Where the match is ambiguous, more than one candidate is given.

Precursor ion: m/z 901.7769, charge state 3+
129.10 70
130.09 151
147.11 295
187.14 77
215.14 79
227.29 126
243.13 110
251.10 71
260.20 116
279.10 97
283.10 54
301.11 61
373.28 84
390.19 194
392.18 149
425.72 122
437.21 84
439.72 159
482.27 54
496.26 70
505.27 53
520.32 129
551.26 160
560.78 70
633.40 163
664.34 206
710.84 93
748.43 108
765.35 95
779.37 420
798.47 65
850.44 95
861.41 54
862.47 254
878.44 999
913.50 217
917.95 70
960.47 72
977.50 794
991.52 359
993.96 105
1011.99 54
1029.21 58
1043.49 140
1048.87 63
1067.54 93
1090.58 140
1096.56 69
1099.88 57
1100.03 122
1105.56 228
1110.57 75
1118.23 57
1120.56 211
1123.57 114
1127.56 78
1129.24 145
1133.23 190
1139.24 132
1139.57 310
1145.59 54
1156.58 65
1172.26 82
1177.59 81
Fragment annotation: y17++ = 993.96; y18++ = 1043.49; y19++ = 1100.03; y20++ = 1156.58; b2+ = 279.10; b3+ = 392.18; b4+ = 505.27; a2+ = 251.10
Peptide matches:
#1 DYLLLVM[Oxidation]EGTDDGRLLEYDTVTR - 60%

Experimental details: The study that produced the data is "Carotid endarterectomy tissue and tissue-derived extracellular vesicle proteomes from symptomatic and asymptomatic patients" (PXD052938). Biological source: Homo sapiens. The proteins underwent trypsin digestion. Peptides were fragmented with HCD and the spectra were recorded on Orbitrap Exploris 480.